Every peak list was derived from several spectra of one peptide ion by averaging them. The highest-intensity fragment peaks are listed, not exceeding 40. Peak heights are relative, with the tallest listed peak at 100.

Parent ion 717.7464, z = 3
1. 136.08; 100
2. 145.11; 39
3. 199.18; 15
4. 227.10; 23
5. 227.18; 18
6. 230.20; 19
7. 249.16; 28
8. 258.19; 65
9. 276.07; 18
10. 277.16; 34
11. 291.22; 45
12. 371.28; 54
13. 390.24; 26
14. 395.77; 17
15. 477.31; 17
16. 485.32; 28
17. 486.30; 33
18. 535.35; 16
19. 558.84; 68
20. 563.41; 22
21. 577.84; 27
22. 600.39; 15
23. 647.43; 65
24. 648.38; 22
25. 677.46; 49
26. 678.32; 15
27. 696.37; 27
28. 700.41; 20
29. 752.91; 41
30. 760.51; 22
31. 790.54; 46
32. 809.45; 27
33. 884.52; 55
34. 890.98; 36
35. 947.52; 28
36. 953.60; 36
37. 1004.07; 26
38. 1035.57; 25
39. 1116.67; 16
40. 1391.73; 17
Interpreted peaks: 136.08 -> Imm-Y, 145.11 -> intact tag, 199.18 -> LL-CO internal, 227.18 -> LL internal, 230.20 -> a1, 249.16 -> IY-CO internal, 258.19 -> b1, 276.07 -> C[+57.0215]D internal, 277.16 -> IY internal, 291.22 -> y1, 371.28 -> b2, 390.24 -> IYL internal, 395.77 -> y4++, 477.31 -> y5++, 558.84 -> y6++, 563.41 -> y2, 647.43 -> b4, 677.46 -> y3, 696.37 -> y8++, 752.91 -> y9++, 760.51 -> b5, 790.54 -> y4, 809.45 -> y10++, 890.98 -> y11++, 947.52 -> y12++, 953.60 -> y5, 1035.57 -> b7, 1116.67 -> y6, 1391.73 -> y8
Interpretation: [+144.1021]-LIYLLC[+57.0215]DYYINK[+144.1021]K[+144.1021]
Probability: 99%
Mods: an iTRAQ 4-plex tag on the N-terminus, carbamidomethylation on C6, an iTRAQ 4-plex tag on K12 and an iTRAQ 4-plex tag on K13; Share of listed intensity explained: 78%; Backbone bonds with an ion: 11 of 12; Order taken from the database: C6-D7

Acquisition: The sample derives from Plasmodium falciparum. Ion dissociation was performed by HCD.